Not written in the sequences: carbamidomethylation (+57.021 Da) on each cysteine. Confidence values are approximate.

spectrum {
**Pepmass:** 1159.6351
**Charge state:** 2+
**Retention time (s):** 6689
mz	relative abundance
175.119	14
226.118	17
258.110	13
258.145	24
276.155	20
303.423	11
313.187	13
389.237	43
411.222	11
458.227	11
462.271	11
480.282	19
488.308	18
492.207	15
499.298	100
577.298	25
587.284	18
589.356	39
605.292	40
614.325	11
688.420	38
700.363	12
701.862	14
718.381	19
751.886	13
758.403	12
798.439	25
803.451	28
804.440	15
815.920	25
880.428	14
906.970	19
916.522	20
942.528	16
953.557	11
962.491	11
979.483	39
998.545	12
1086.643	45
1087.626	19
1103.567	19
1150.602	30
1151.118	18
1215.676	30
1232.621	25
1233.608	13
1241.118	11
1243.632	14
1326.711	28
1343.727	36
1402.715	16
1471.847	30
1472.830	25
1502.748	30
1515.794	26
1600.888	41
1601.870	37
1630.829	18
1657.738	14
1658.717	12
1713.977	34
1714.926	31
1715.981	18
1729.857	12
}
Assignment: FSAEGIIEKQEGLIDVTVLEK
Match confidence: strong
Precursor mass error: +6.0 ppm | Matched intensity: 60% | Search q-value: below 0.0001 | Protein: Monooxygenase (BATR1942_01160, A0ABN3Z619) | Neutral mass: 2317.256 Da
Annotated peaks: y10 = 1086.643, y3 = 389.237, y14 = 1600.888, b6 = 605.292, y5 = 589.356, y6 = 688.420, y12 = 1343.727, y15 = 1713.977, y13 = 1471.847, p-H2O++ = 1150.602, y11 = 1215.676, y12-NH3 = 1326.711, y7 = 803.451, b14 = 1515.794, b11 = 1232.621, a6 = 577.298, b15++ = 815.920, y2-H2O = 258.145, y8 = 916.522, y2 = 276.155, b10 = 1103.567, b17-H2O++ = 906.970, b7 = 718.381, p-NH3++ = 1151.118, b6-H2O = 587.284, b15 = 1630.829, y4 = 488.308, y17++ = 942.528, b13 = 1402.715, b5 = 492.207, b13++ = 701.862, internal QE = 258.110, b7-H2O = 700.363, b14++ = 758.403, y18-NH3++ = 998.545

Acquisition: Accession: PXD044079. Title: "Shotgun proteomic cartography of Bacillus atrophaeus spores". Taxonomy: Bacillus atrophaeus ATCC 9372. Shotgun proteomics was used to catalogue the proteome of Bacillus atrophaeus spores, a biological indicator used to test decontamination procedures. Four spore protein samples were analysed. Conditions of this sample: strain: ATCC 9372; material: spores; extract: SDS-PAGE single band, trypsin digest. Protein cleavage by trypsin. These spectra were measured on Q Exactive HF.